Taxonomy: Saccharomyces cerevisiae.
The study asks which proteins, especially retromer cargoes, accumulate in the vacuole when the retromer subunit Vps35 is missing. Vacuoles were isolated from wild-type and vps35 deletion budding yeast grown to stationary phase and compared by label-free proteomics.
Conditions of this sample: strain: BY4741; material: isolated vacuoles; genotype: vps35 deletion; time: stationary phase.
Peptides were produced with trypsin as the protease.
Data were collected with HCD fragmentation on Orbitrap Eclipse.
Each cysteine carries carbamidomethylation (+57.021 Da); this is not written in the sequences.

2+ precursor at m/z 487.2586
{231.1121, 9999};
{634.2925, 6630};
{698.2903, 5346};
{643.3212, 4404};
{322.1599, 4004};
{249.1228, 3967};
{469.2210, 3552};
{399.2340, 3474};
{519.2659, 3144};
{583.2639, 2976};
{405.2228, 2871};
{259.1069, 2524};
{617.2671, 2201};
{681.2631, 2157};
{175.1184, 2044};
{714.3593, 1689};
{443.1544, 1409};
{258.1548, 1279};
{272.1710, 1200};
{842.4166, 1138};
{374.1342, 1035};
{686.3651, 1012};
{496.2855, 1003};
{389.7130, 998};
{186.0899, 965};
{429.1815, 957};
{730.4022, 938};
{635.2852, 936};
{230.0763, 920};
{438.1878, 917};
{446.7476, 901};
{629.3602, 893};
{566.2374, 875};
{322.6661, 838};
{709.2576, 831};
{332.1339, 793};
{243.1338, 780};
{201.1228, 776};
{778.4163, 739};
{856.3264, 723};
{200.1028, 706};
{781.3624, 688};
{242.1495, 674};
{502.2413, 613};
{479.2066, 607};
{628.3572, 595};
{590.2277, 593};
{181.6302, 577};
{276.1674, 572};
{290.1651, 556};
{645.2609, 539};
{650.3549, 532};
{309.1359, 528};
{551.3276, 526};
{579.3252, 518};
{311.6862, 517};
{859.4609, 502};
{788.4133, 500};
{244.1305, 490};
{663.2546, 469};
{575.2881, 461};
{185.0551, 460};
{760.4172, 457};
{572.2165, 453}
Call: RLEPM[Oxidation]AQL
Estimated probability: 99%
Mods: oxidation on M5
Elemental formula: C41H72N12O13S
Calculated mass: 972.5063 Da
Backbone bonds with an ion: 5 of 7
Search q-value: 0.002
Species: Saccharomyces cerevisiae
Cleavage: one end was not made by the enzyme
Matched peaks:
{231.1121, 9999} unassigned;
{634.2925, 6630} unassigned;
{698.2903, 5346} unassigned;
{643.3212, 4404} b5;
{322.1599, 4004} unassigned;
{249.1228, 3967} unassigned;
{469.2210, 3552} unassigned;
{399.2340, 3474} b3;
{519.2659, 3144} unassigned;
{583.2639, 2976} unassigned;
{405.2228, 2871} unassigned;
{259.1069, 2524} unassigned;
{617.2671, 2201} unassigned;
{681.2631, 2157} unassigned;
{175.1184, 2044} unassigned;
{714.3593, 1689} b6;
{443.1544, 1409} unassigned;
{258.1548, 1279} unassigned;
{272.1710, 1200} unassigned;
{842.4166, 1138} b7;
{374.1342, 1035} unassigned;
{686.3651, 1012} a6;
{496.2855, 1003} b4;
{389.7130, 998} unassigned;
{186.0899, 965} unassigned;
{429.1815, 957} unassigned;
{730.4022, 938} unassigned;
{635.2852, 936} unassigned;
{230.0763, 920} unassigned;
{438.1878, 917} unassigned;
{446.7476, 901} unassigned;
{629.3602, 893} unassigned;
{566.2374, 875} unassigned;
{322.6661, 838} unassigned;
{709.2576, 831} unassigned;
{332.1339, 793} unassigned;
{243.1338, 780} y2-NH3;
{201.1228, 776} unassigned;
{778.4163, 739} b7-CH4SO;
{856.3264, 723} unassigned;
{200.1028, 706} unassigned;
{781.3624, 688} unassigned;
{242.1495, 674} y2-H2O;
{502.2413, 613} unassigned;
{479.2066, 607} unassigned;
{628.3572, 595} unassigned;
{590.2277, 593} unassigned;
{181.6302, 577} unassigned;
{276.1674, 572} unassigned;
{290.1651, 556} unassigned;
{645.2609, 539} unassigned;
{650.3549, 532} unassigned;
{309.1359, 528} unassigned;
{551.3276, 526} unassigned;
{579.3252, 518} b5-CH4SO;
{311.6862, 517} unassigned;
{859.4609, 502} unassigned;
{788.4133, 500} unassigned;
{244.1305, 490} unassigned;
{663.2546, 469} unassigned;
{575.2881, 461} y5;
{185.0551, 460} unassigned;
{760.4172, 457} unassigned;
{572.2165, 453} unassigned